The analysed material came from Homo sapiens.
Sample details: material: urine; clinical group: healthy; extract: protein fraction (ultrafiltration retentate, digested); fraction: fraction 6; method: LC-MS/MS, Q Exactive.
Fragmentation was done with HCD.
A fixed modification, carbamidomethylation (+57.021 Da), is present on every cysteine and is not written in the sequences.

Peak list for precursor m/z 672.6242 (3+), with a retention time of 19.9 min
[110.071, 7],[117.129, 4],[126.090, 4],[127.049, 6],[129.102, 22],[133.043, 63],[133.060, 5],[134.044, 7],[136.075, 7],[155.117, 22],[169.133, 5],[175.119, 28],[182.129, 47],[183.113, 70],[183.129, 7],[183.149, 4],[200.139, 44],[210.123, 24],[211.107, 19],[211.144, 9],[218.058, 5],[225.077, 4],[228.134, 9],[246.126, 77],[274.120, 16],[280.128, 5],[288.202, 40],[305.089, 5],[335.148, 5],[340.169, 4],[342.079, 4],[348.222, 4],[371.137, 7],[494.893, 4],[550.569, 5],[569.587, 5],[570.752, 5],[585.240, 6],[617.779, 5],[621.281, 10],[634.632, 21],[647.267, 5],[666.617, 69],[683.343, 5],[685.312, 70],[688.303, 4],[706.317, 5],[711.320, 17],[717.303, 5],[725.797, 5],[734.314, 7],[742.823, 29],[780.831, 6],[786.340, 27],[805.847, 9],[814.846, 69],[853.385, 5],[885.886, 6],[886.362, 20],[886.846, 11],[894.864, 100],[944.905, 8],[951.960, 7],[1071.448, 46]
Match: QVCGSDGATYRDECELR, probability 99%
Modifications: only the fixed ones | Molecular formula: C79H126N26O32S2 | Calculated mass: 2014.8473 Da | Observed mass: 2014.851 Da
Fragment assignments:
m/z 175.12: y1+
m/z 288.20: y2+
m/z 706.32: y5+
m/z 570.75: y8++
m/z 621.28: y9++
m/z 685.31: y11++
m/z 742.82: y12++
m/z 786.34: y13++
m/z 814.85: y14++
m/z 894.86: y15++
m/z 228.13: b2+
m/z 688.30: y5-H2O+
m/z 734.31: y12-NH3++
m/z 805.85: y14-H2O++
m/z 210.12: b2-H2O+
m/z 211.11: b2-NH3+
m/z 371.14: b3-NH3+
m/z 200.14: a2+
m/z 666.62: parent-H2O+++
m/z 218.06: int CG
m/z 305.09: int CGS
m/z 133.04: Imm-C(cam)
m/z 136.08: Imm-Y
m/z 134.04: Imm-C(cam) isotope